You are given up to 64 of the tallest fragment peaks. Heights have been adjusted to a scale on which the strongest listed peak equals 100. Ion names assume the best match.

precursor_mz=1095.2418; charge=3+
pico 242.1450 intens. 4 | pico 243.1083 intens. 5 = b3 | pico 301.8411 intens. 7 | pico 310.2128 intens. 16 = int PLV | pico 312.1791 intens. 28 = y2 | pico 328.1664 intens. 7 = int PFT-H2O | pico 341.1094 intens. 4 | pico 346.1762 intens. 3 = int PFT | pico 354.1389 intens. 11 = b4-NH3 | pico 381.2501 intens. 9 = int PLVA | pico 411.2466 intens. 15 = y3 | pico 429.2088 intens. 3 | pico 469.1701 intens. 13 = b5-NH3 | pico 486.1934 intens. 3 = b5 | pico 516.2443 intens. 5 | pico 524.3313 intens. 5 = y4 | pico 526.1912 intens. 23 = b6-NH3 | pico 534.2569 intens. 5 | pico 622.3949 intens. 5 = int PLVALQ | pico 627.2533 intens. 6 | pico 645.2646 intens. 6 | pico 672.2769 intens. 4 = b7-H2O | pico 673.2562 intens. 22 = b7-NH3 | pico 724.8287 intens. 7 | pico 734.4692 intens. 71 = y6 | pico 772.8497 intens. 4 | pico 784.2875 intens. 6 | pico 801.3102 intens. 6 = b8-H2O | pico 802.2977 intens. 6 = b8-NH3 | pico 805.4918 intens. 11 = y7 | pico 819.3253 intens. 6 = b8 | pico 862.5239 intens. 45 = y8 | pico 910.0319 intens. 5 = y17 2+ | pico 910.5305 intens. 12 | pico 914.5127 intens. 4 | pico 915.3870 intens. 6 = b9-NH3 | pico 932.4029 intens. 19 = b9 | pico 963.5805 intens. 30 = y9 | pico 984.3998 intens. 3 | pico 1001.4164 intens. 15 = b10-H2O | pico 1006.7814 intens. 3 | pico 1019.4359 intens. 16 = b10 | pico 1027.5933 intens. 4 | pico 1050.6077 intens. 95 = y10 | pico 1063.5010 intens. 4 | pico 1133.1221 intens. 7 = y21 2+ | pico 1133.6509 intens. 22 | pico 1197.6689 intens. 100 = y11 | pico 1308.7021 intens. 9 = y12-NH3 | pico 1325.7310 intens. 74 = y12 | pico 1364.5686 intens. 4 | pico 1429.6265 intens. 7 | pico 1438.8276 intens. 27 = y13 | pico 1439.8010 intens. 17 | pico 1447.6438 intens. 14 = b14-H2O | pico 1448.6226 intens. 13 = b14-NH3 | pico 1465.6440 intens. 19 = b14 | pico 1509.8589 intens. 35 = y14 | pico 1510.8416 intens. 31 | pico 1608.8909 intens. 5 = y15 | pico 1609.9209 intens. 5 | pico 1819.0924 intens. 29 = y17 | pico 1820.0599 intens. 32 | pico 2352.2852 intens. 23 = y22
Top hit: QGGQDGFEISPFTTPLVALQFSTGAPLLVHR
Certainty: very strong
Next best: none
Formula: C150H231N39O44; Theoretical neutral mass: 3282.7037 Da; Mass error: -0.0 ppm; Share of listed intensity explained: 81%; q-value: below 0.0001; Taxon: Sordaria macrospora; Order not shown by the fragments: Q1-G3, Q4-D5, G6-E8, P11-T14, P15-L16, P26-L27, H30-R31

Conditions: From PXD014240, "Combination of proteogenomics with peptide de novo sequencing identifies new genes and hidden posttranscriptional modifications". The origin of the sample is Sordaria macrospora. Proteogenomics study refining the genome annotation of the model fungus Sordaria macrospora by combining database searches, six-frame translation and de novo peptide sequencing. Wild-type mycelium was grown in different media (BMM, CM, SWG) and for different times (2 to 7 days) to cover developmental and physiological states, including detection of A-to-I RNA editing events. Recorded for this sample: strain: R19027 (wild type); genotype: wild type; genome: PRJNA391581; material: mycelium; time: 7 days; medium: BMM liquid medium; method: trypsin digestion, pH 8. Digestion enzyme: trypsin.